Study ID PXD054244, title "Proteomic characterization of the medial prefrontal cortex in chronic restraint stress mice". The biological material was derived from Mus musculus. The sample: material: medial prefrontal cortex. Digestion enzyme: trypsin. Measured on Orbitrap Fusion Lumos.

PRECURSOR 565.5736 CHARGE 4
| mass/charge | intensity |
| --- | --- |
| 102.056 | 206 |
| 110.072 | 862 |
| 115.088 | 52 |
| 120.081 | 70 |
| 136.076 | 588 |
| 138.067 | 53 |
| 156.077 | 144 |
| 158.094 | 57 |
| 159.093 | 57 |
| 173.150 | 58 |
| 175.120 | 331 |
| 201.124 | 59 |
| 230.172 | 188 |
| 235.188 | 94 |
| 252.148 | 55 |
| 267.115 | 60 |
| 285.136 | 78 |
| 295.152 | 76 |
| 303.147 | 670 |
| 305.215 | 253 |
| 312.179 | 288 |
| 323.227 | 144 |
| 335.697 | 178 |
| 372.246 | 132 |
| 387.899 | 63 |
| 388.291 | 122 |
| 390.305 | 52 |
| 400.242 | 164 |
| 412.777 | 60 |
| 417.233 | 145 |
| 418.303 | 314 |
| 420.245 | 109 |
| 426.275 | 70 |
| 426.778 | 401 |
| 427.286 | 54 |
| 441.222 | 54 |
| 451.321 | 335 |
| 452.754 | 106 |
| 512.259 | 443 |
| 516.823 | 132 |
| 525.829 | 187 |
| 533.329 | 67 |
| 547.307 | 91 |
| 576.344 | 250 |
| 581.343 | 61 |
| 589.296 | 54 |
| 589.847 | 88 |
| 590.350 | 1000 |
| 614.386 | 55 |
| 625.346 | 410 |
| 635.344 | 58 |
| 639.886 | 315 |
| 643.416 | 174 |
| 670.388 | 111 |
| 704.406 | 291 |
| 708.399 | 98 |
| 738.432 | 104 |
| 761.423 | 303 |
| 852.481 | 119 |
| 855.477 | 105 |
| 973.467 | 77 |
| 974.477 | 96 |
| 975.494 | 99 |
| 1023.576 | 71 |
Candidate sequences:
1. (+304.21)-DK(+304.21)PTEVENLLAEHR: 0.99
Monoisotopic mass: 2258.2516 Da
Precursor mass error: +6.1 ppm
Intensity explained: 51%
Bonds covered: 12 of 13
From protein: 6-phosphofructo-2-kinase/fructose-2,6-bisphosphatase 2 (Q8CDS6)
Order not shown by the fragments: P3-T4
Labelled peaks: 102.056 imm. E | 110.072 imm. H | 158.094 y1-17 | 175.120 y1 | 295.152 y2-17 | 305.215 tag ion | 312.179 y2 | 420.245 b1 | 426.778 b2(2+) | 441.222 y3 | 512.259 y4 | 516.823 b4-18(2+) | 525.829 b4(2+) | 581.343 b5-18(2+) | 590.350 b5(2+) | 625.346 y5 | 639.886 b6(2+) | 704.406 b7(2+) | 738.432 y6 | 761.423 b8(2+) | 852.481 y7